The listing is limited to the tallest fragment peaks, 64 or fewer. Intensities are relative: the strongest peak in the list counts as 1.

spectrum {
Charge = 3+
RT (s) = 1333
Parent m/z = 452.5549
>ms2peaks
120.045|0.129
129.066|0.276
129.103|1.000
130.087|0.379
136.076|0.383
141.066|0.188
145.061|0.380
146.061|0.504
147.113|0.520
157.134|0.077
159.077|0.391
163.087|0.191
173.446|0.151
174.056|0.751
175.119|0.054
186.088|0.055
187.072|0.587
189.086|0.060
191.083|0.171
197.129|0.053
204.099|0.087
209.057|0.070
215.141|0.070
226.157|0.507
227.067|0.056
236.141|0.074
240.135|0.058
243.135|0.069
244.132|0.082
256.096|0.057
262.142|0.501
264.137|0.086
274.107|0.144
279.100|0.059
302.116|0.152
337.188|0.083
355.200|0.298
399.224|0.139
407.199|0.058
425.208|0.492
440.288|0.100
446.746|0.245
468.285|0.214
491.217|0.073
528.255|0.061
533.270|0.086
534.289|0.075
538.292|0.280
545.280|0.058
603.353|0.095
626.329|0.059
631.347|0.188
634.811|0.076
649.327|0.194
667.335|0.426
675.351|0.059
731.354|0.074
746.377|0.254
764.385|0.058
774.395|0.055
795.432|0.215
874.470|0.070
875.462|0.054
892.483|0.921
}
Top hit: SGEW[Trp->Kynurenin]PKEIYDK
Confidence in the match: 0.90
Mods: oxidation to kynurenine on W4
Intensity explained: 70%
Precursor neutral mass: 1354.643 Da
Residues the ladder does not order: none
Peaks accounted for:
- 129.103: y1-H2O
- 130.087: y1-NH3
- 136.076: Imm-Y
- 145.061: b2
- 147.113: y1
- 159.077: GE-CO internal
- 187.072: GE internal
- 204.099: y3-H2O++
- 215.141: EI-CO internal
- 226.157: PK internal
- 243.135: EI internal
- 244.132: y2-H2O
- 256.096: b3-H2O
- 262.142: y2
- 274.107: b3
- 279.100: YD internal
- 337.188: PKE-H2O internal
- 355.200: PKE internal
- 407.199: y3-H2O
- 425.208: y3
- 446.746: y7++
- 468.285: PKEI internal
- 533.270: y8-NH3++
- 538.292: y4
- 631.347: PKEIY internal
- 634.811: y10++
- 649.327: y5-H2O
- 667.335: y5
- 746.377: PKEIYD internal
- 795.432: y6
- 874.470: y7-H2O
- 875.462: y7-NH3
- 892.483: y7

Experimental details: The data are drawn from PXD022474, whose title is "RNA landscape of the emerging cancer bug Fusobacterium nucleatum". Origin (species): Fusobacterium nucleatum subsp. nucleatum ATCC 23726. The sample: strain: ATCC 23726. Protease used: trypsin. The measurements used Orbitrap Fusion as the mass spectrometer and HCD for fragmentation.